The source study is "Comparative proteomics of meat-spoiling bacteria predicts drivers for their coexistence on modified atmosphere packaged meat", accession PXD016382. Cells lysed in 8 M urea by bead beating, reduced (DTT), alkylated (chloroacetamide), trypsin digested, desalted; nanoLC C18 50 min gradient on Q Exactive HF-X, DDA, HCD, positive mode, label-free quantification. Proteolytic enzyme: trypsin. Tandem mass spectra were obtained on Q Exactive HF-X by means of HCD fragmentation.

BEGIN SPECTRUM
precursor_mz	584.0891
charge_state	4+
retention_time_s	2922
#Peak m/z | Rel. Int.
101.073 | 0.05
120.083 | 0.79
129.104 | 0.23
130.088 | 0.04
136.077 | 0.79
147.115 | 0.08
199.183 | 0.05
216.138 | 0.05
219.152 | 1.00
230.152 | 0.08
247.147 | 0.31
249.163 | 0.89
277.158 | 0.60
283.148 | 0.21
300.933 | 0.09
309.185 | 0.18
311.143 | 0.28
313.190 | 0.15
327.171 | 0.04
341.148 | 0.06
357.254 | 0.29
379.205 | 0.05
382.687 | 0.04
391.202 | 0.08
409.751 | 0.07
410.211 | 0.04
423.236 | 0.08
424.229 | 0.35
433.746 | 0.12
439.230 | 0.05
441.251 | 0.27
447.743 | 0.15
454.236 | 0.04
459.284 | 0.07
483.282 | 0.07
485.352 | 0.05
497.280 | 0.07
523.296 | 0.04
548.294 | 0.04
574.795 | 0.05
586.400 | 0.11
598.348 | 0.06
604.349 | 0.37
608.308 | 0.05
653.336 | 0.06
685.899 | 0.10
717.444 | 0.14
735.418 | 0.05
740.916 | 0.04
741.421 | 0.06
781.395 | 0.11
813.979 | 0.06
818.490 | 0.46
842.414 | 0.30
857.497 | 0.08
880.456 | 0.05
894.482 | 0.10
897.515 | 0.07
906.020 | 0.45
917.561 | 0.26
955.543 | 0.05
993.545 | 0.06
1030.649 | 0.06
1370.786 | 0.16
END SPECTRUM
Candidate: IYFVPSKQPDQIVTMTKPLK (firm, 99%)
Formula: C109H177N25O29S
Calculated mass: 2332.2865 Da
Error: +17.5 ppm
Intensity explained: 83%
Cleavages seen: 14 of 19
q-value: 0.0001
Protein: PhnD/SsuA/transferrin family substrate-binding protein (C122C_0268, A0A9Q3SWY1)
Organism: Leuconostoc gasicomitatum
Measured neutral mass: 2332.327 Da
Fragment annotation:
  147.115 y1
  357.254 y3
  485.352 y4
  586.400 y5
  717.444 y6
  818.490 y7
  409.751 y7 2+
  917.561 y8
  459.284 y8 2+
  1030.649 y9
  1370.786 y12
  685.899 y12 2+
  813.979 y14 2+
  857.497 y15 2+
  906.020 y16 2+
  604.349 y16 3+
  277.158 b2
  424.229 b3
  523.296 b4
  129.104 y1-H2O
  130.088 y1-NH3
  740.916 y13-H2O 2+
  741.421 y13-NH3 2+
  897.515 y16-NH3 2+
  249.163 a2
  216.138 internal SK
  219.152 internal FV-CO
  230.152 internal TK
  247.147 internal FV
  283.148 internal YF-CO
  311.143 internal YF
  313.190 internal PSK
  341.148 internal QPD
  410.211 internal YFV
  441.251 internal PSKQ
  454.236 internal PDQI
  653.336 internal PSKQPD
  101.073 immonium Q
  120.083 immonium F
  136.077 immonium Y